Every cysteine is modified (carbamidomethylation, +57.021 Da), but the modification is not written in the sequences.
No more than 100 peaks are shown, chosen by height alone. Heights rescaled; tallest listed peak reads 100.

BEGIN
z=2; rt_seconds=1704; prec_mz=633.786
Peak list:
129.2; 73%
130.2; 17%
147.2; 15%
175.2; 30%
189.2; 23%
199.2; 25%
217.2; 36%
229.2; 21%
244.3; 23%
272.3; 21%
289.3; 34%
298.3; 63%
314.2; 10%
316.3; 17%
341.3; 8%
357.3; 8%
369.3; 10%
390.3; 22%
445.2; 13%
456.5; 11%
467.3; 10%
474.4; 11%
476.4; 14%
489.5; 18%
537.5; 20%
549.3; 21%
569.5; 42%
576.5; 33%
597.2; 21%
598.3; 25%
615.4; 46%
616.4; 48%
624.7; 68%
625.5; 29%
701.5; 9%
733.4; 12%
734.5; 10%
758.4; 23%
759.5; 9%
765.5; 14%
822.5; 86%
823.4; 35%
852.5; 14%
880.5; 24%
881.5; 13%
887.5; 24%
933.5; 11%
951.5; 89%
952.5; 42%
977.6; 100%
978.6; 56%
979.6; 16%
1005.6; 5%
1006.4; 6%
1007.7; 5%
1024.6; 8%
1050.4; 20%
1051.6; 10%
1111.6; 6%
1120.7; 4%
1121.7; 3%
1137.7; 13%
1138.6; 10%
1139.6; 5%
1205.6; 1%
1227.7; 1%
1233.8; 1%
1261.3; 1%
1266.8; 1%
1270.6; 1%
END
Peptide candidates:
  DTVEGDLM(+15.99)SQR (prob. 99%)
Modified residues: oxidation on M8
Molecular formula: C49H83N15O22S
Calculated monoisotopic mass: 1265.5558 Da
Share of listed intensity explained: 43%
Cleavages seen: 8 of 10
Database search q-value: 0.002
Measured neutral mass: 1265.557 Da
Assignments:
mz,ion
175.2,y1
189.2,a2
199.2,b2-H2O
217.2,b2
298.3,b3-H2O
316.3,b3
390.3,y3
445.2,b4
476.4,y8^2+
537.5,y4
576.5,y10^2+
624.7,parent-H2O^2+
765.5,y6
822.5,y7
823.4,y7 iso1
933.5,y8-H2O
951.5,y8
952.5,y8 iso1
1050.4,y9
1051.6,y9 iso1

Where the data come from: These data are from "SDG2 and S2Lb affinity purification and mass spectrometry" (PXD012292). The material is from Arabidopsis thaliana. The enzyme used for digestion was trypsin. Recorded on Orbitrap Fusion. Fragments were measured at unit resolution, so match them within 0.5 m/z.